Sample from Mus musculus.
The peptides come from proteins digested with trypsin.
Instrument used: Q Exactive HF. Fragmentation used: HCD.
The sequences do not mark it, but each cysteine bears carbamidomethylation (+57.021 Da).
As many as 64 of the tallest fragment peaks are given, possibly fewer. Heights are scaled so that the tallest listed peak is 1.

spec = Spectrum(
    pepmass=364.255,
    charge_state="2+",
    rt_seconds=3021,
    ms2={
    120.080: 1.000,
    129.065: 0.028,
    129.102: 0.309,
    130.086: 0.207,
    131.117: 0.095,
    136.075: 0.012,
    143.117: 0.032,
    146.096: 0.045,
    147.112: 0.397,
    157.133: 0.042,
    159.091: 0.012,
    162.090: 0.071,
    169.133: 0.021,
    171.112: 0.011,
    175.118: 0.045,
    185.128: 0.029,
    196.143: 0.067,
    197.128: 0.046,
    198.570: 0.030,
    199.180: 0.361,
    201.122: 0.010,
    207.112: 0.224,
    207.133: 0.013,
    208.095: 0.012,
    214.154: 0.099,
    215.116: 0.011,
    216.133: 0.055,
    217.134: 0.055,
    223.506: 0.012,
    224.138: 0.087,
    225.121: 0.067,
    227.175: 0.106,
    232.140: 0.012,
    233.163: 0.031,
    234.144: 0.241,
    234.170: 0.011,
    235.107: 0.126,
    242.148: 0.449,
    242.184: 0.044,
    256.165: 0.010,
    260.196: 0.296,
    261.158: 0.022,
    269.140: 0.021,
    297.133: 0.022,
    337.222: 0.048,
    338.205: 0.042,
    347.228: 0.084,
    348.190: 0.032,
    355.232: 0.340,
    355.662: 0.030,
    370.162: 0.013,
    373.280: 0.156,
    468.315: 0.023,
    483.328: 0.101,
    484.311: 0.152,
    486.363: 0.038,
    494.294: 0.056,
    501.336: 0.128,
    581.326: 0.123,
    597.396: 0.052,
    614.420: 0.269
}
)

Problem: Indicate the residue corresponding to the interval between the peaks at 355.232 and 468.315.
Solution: A residue mass of 113.084, that of leucine or isoleucine (L/I), matches the observed gap of 113.083.

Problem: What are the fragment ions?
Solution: b3 (242.148), y1 (147.112), b4 (355.232), y1-H2O (129.102), y2 (260.196), y1-NH3 (130.086), y3 (373.280), a3 (214.154), b3-H2O (224.138), b4-H2O (337.222), y2-H2O (242.184), y4 (486.363), b2 (129.065), b5 (468.315)

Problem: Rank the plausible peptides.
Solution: AGIILLK
How sure: 95%